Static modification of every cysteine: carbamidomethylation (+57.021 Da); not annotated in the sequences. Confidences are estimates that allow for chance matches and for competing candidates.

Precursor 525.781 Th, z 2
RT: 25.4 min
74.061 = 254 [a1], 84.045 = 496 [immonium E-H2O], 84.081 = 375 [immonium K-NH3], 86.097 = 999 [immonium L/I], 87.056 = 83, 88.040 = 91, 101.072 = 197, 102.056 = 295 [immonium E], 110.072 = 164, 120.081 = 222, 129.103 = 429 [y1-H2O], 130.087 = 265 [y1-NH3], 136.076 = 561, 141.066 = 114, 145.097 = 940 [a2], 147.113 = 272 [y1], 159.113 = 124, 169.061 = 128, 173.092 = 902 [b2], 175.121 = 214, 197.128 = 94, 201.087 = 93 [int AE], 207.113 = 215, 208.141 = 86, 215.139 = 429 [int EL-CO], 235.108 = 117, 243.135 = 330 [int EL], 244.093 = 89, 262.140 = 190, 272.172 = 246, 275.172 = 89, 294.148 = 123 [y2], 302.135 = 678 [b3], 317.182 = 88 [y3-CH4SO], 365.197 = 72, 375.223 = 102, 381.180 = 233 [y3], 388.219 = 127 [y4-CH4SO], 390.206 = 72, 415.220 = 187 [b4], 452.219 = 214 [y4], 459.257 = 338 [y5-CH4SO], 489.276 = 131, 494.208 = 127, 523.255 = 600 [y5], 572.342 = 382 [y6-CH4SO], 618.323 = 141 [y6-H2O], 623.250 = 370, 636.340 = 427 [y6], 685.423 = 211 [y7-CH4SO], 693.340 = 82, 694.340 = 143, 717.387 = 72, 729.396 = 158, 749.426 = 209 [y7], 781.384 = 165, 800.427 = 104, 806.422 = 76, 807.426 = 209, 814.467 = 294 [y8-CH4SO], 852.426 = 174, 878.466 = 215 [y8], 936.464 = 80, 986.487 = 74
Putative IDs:
1. TAELIAASM[+15.9949]K [high]
Modifications: oxidation on M9 | Formula: C44H79N11O16S

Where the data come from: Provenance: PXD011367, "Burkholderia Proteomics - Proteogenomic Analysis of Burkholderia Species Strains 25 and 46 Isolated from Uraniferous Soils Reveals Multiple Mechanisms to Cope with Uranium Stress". The sample was taken from Burkholderia sp. H5.7(2011). enzyme=trypsin. Run on Q Exactive.